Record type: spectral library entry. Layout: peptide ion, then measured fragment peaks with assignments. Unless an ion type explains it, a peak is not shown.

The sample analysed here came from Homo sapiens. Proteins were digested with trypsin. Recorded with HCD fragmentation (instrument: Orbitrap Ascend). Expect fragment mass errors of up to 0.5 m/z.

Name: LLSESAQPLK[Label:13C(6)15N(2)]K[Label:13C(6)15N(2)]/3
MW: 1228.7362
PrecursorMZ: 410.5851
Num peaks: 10
137.11 100 y1-18
155.09 33 y1
199.18 57 a2
273.10 19 y2-18
291.15 36 y2
351.08 19 y6^2
394.41 19 y7^2
501.34 86 y4
700.42 23 y6
787.51 59 y7
Confidence in the match: 0.99

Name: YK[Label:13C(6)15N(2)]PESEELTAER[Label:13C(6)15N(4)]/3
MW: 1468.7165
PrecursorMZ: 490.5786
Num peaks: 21
136.14 26 Y immonium
185.09 23 y1
193.07 6 y3^2
199.11 12 b3^2
296.14 7 y2-18
300.16 10 b2
314.14 18 y2
367.19 5 y3-18
385.19 36 y3
468.21 8 y4-18
486.25 100 y4
487.24 10 y4 M+1
576.85 9 y10-18^2
581.37 6 y5-18
596.34 7 b5-17
599.40 39 y5
728.44 17 y6
742.42 7 b6
871.41 17 b7
926.42 9 y8-18
944.46 7 y8
Confidence in the match: 0.99

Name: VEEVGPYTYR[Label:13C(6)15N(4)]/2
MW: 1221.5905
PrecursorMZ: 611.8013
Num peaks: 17
185.13 6 y1
201.07 37 a2
229.10 40 b2
340.16 6 b3-18
355.13 13 y5^2
358.14 25 b3
431.24 6 y3-18
449.31 9 y3
602.82 6 parent-18^2
691.38 5 y5-18
709.35 31 y5
748.34 9 y6-18
766.45 100 y6
865.47 37 y7
976.56 5 y8-18
994.52 68 y8
1123.48 10 y9
Confidence in the match: 0.99

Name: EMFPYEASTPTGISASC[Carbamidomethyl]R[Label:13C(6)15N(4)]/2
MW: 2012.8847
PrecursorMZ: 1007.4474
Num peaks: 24
185.08 6 y1
233.07 25 a2
261.09 23 b2
390.09 31 b3-18
408.13 7 b3
432.15 6 y3
503.27 4 y4
530.25 3 y10^2
590.29 18 y5
760.38 9 y7
794.95 6 y15-18^2
803.86 11 y15^2
861.48 4 y8
877.38 7 y16^2
940.53 5 y9-18
958.50 100 y9
959.45 7 y9 M+1
1059.52 20 y10
1146.54 46 y11
1217.58 38 y12
1328.67 4 y13-18
1346.62 27 y13
1509.68 9 y14
1606.69 35 y15
Confidence in the match: 0.99

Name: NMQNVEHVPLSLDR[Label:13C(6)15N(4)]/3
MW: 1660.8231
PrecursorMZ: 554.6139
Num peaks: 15
185.10 19 y1
218.10 10 a2
355.55 7 y6^2
500.23 14 y4
529.27 7 y9-18^2
613.41 11 y5
644.86 17 y11^2
692.42 12 y6-18
700.13 27 y12-18^2
708.75 9 y12^2
710.49 100 y6
711.50 12 y6 M+1
809.55 22 y7
946.58 12 y8
1075.58 10 y9
Confidence in the match: 0.99